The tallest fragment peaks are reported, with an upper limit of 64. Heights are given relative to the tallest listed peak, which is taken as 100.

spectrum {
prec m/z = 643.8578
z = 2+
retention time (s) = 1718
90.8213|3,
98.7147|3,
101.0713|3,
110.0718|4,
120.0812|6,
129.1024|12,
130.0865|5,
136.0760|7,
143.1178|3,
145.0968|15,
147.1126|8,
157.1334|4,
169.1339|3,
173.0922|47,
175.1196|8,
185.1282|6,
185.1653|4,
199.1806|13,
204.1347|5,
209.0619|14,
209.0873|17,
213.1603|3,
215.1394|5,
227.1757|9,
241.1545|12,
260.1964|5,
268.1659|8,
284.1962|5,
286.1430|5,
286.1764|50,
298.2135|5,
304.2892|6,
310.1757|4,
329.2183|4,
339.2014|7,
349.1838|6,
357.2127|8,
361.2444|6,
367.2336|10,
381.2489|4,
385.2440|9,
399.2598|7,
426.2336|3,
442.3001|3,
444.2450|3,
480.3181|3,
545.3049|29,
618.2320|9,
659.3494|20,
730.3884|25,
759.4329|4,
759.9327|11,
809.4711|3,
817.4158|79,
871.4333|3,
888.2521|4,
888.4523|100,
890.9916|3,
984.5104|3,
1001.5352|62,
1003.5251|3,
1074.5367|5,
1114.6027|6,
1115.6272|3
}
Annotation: y1 +R (175.12), y3 +SS (349.18), y5 +PV (545.30), y6 +N (659.35), y7 +A (730.39), y8 +S (817.42), y9 +A (888.45), y10 +L (1001.54), b2 +TA (173.09), b3 +I (286.18), b4 +L (399.26), y9-NH3 (871.43), y10-NH3 (984.51), b3-H2O (268.17), b4-H2O (381.25), a2 (145.10), internal AI-CO (157.13), internal AI (185.13), internal IL-CO (199.18), internal IL (227.18), internal AIL (298.21), internal ILAS (385.24)
Peptide candidates:
- TAILASANPVSSR [99%]
Chemical formula: C54H95N17O19
Calculated mass: 1285.6990 Da
Precursor error: +1.6 ppm
Share of listed intensity explained: 68%
Cleavages seen: 9 of 12
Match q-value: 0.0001
Protein match: DNA helicase (TGGT1_219700, S7V296)
Location: 736-748
Precursor neutral mass: 1285.701 Da
Residues whose order the peaks leave open: T1-A2, P9-V10

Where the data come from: Taxon: Toxoplasma gondii GT1. Conditions of this sample: material: tachyzoites. Proteins were cut into peptides with trypsin. Data were collected on Q Exactive.